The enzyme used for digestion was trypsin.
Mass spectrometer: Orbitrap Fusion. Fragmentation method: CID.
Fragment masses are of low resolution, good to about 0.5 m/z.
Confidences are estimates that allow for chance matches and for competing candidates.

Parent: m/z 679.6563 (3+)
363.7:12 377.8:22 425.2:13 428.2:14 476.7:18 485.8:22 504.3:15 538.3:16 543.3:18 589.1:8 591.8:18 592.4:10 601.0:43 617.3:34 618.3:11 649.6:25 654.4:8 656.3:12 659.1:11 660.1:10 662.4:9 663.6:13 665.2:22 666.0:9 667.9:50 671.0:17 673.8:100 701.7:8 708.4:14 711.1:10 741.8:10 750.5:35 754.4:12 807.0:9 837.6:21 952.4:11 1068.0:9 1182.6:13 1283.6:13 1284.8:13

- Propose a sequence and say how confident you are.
  [TMT6plex]-NC[Carbamidomethyl]IHTDDDEK[Acetyl]ISYR, 0.99

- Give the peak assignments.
  377.8 [b4^2]; 425.2 [y3]; 428.2 [b5^2]; 476.7 [y7^2]; 485.8 [b6^2]; 504.3 [b2]; 538.3 [y4]; 543.3 [b7^2]; 591.8 [y9^2 or b8-H2O^2]; 601.0 [b8^2]; 617.3 [b3]; 618.3 [b3 M+1]; 656.3 [b9-H2O^2]; 665.2 [b9^2]; 673.8 [prec-H2O^3]; 708.4 [y5]; 711.1 [y11^2]; 750.5 [b10^2]; 754.4 [b4]; 807.0 [b11^2]; 837.6 [y6]; 952.4 [y7]; 1182.6 [y9]; 1283.6 [y10]; 1284.8 [y10 M+1]

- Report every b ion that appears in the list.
  b2, b3, b4, b5, b6, b7, b8, b9, b10 and b11.